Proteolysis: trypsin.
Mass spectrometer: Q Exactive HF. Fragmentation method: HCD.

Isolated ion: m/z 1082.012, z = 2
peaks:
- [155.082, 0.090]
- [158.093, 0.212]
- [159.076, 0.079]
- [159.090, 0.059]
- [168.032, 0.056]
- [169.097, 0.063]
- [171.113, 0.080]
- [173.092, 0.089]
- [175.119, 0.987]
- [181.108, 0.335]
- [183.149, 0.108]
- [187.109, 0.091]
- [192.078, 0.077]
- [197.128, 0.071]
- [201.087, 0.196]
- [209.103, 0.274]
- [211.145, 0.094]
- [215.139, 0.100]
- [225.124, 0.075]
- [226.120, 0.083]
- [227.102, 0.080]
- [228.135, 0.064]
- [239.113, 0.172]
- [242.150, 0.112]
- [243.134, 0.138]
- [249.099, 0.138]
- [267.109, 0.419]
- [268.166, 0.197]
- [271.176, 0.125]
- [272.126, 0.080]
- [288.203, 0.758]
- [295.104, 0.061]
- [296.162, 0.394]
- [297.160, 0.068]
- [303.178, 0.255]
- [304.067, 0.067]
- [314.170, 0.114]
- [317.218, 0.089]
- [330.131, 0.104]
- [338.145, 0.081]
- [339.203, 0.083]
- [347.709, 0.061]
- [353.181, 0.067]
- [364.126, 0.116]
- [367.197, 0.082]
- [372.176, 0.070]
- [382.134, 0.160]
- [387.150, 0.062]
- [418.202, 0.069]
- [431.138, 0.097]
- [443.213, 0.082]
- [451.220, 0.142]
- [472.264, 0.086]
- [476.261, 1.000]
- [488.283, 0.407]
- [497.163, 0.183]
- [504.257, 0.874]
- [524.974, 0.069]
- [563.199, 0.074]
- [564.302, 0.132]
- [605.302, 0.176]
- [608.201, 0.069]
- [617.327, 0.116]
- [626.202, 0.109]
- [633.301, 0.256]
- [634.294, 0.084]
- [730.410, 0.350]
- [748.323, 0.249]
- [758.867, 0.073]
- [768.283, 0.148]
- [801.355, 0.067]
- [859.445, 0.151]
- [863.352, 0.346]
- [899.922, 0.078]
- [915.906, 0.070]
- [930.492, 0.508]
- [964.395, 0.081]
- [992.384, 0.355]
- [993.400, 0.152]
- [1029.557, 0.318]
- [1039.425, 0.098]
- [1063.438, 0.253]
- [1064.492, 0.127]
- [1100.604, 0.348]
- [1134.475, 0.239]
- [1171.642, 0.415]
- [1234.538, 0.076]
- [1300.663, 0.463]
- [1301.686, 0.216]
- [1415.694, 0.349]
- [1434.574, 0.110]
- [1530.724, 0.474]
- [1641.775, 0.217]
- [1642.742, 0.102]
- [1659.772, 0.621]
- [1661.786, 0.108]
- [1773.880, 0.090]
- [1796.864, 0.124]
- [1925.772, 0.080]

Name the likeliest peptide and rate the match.
(-17.03)-QLAAHEDDEAAVAELEAELR
Confidence in the match: 99%

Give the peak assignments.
{"y1-NH3": 158.093, "int. AV": 171.113, "int. EA-CO": 173.092, "y1": 175.119, "int. AH-CO": 181.108, "a2": 197.128, "int. EA": 201.087, "int. AH": 209.103, "int. EL-CO": 215.139, "b2": 225.124, "int. HE-CO": 239.113, "int. AAV": 242.150, "int. EL": 243.134, "int. HE-H2O": 249.099, "int. HE": 267.109, "a3": 268.166, "y2-NH3": 271.176, "int. EAA": 272.126, "y2": 288.203, "b3": 296.162, "int. AEL": 314.170, "int. EAE": 330.131, "int. AHE": 338.145, "a4": 339.203, "int. HED-H2O": 364.126, "b4": 367.197, "int. ELE": 372.176, "int. HED": 382.134, "int. DEAA": 387.150, "int. DDEA": 431.138, "int. AELE": 443.213, "a5": 476.261, "y4": 488.283, "int. HEDD": 497.163, "b5": 504.257, "a6": 605.302, "y5": 617.327, "b6": 633.301, "y6": 730.410, "b7": 748.323, "y7": 859.445, "b8": 863.352, "y8": 930.492, "a9": 964.395, "b9": 992.384, "y9": 1029.557, "b10": 1063.438, "y10": 1100.604, "b11": 1134.475, "y11": 1171.642, "y12": 1300.663, "y13": 1415.694, "y14": 1530.724, "y15-H2O": 1641.775, "y15-NH3": 1642.742, "y15": 1659.772, "y16": 1796.864}

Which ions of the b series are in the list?
b2, b3, b4, b5, b6, b7, b8, b9, b10 and b11.

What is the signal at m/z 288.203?
m/z 288.203: y2, the last 2 residues (LR), charge 1+.